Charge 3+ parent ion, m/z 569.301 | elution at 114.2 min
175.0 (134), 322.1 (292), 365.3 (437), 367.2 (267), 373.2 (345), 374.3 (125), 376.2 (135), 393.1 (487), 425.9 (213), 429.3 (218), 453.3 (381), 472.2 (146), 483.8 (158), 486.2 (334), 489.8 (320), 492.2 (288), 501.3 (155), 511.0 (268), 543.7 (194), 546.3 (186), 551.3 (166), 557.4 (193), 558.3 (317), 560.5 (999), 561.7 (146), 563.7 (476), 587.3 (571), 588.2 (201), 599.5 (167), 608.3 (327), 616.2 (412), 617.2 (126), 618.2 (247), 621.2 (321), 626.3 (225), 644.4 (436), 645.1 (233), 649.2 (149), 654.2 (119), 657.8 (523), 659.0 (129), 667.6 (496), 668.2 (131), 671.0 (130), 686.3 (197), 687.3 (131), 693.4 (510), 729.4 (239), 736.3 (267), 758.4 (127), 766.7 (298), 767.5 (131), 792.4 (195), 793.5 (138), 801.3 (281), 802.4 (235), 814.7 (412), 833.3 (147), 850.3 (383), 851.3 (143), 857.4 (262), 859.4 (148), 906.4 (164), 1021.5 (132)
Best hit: [+229.1629]-YLGGDGLDVDVPTR
Confidence: secure, 99%
Also possible: none
Mods: a TMT 6/10/11-plex tag on the N-terminus | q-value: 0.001 | Protein's organism: Homo sapiens | Residues whose order the peaks leave open: L2-G4, P12-T13
What each peak is:
175.0 134 y1
322.1 292 unknown
365.3 437 a1
367.2 267 unknown
373.2 345 y3
374.3 125 y3+i
376.2 135 unknown
393.1 487 b1
425.9 213 unknown
429.3 218 unknown
453.3 381 b7²⁺
472.2 146 y4
483.8 158 unknown
486.2 334 y9²⁺
489.8 320 unknown
492.2 288 unknown
501.3 155 unknown
511.0 268 b8²⁺
543.7 194 y10²⁺
546.3 186 unknown
551.3 166 b9-H2O²⁺
557.4 193 unknown
558.3 317 unknown
560.5 999 b9²⁺
561.7 146 unknown
563.7 476 unknown
587.3 571 y5
588.2 201 y5+i
599.5 167 unknown
608.3 327 unknown
616.2 412 unknown
617.2 126 unknown
618.2 247 unknown
621.2 321 unknown
626.3 225 unknown
644.4 436 unknown
645.1 233 unknown
649.2 149 unknown
654.2 119 unknown
657.8 523 unknown
659.0 129 unknown
667.6 496 b11²⁺
668.2 131 unknown
671.0 130 unknown
686.3 197 y6
687.3 131 unknown
693.4 510 unknown
729.4 239 unknown
736.3 267 unknown
758.4 127 unknown
766.7 298 unknown
767.5 131 unknown
792.4 195 b6
793.5 138 unknown
801.3 281 y7
802.4 235 unknown
814.7 412 unknown
833.3 147 unknown
850.3 383 unknown
851.3 143 unknown
857.4 262 unknown
859.4 148 unknown
906.4 164 unknown
1021.5 132 unknown

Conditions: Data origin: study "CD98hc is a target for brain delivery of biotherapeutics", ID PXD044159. Species: Homo sapiens. Proteolysis was carried out with trypsin. Mass spectrometer: Orbitrap Fusion. Fragmentation method: CID. Fragment masses are of low resolution, good to about 0.5 m/z.